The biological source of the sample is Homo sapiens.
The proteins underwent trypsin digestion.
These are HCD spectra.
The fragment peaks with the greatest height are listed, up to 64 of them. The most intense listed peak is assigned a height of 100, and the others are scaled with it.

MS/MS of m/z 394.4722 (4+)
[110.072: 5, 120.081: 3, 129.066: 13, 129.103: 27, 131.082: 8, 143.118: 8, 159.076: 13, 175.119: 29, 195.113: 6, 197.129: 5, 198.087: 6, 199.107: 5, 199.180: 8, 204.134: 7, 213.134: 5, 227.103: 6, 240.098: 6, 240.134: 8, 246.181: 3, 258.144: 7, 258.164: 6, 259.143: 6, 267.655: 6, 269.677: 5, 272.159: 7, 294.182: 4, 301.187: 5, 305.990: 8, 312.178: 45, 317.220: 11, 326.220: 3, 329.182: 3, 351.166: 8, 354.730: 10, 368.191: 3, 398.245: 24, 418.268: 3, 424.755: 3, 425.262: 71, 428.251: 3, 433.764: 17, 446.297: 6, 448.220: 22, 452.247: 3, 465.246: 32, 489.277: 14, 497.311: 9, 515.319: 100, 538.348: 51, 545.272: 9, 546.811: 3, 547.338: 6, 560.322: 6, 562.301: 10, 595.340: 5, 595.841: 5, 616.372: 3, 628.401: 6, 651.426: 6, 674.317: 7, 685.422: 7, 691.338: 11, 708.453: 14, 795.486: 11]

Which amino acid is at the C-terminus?
Arginine (R)

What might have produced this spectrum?
EQKPPQ(deam)ASGLLLHR 0.99

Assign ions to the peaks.
110.072: imm H; 131.082: int(AS-CO); 159.076: int(AS); 175.119: y1; 195.113: int(PP); 199.107: int(PQ(deam)-CO); 213.134: y3++; 227.103: int(PQ(deam)); 240.098: b2-H2O; 240.134: int(SGL-H2O); 258.144: int(SGL); 269.677: y4++; 312.178: y2; 326.220: y5++; 329.182: int(ASGL); 354.730: y6++; 368.191: b3-H2O; 398.245: y7++; 424.755: y8-H2O++; 425.262: y3; 433.764: y8++; 452.247: int(KPPQ(deam)); 465.246: b4-H2O; 489.277: y9-H2O++; 538.348: y4; 546.811: y10++; 562.301: b5-H2O; 595.340: y11++; 595.841: y11++ isotope; 651.426: y5; 691.338: b6-H2O; 708.453: y6; 795.486: y7

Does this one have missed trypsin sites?
None were missed.

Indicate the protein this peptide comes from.
NUAK family SNF1-like kinase 2 (NUAK2, Q9H093), residues 485 to 498.